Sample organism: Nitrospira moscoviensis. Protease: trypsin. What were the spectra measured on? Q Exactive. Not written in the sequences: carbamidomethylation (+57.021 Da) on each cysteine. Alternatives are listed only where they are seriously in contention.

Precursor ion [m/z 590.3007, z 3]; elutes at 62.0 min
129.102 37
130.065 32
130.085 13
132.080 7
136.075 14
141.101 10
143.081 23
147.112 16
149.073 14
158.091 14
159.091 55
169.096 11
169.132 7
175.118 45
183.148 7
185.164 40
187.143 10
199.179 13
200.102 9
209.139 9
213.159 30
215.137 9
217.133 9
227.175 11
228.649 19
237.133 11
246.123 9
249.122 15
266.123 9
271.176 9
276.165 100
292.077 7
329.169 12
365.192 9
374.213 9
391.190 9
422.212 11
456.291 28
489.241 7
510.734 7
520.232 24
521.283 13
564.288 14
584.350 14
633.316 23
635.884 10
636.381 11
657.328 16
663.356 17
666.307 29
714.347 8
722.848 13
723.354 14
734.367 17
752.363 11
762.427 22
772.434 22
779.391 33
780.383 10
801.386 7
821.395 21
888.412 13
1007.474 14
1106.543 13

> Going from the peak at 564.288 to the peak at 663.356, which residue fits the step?
Here the gap is 99.068, a match for valine (V) with its residue mass of 99.068.

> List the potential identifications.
{"AAGVQHVVWSTLEDTR": "99%"}

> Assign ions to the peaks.
b2 (143.081), y1-17 (158.091), imm. W (159.091), y1 (175.118), b3 (200.102), y2 (276.165), int(VQH) (365.192), y3 (391.190), int(GVQH) (422.212), y4 (520.232), b6 (564.288), y5 (633.316), b7 (663.356), y6 (734.367), b8 (762.427), y7 (821.395), y8 (1007.474), y9 (1106.543)
Probable co-eluting peptide: ILALGAACLSSGPADAQR [z=3] - b2 (227.175), y3 (374.213), y4 (489.241), y6 (657.328), y7 (714.347), y8 (801.386), y9 (888.412)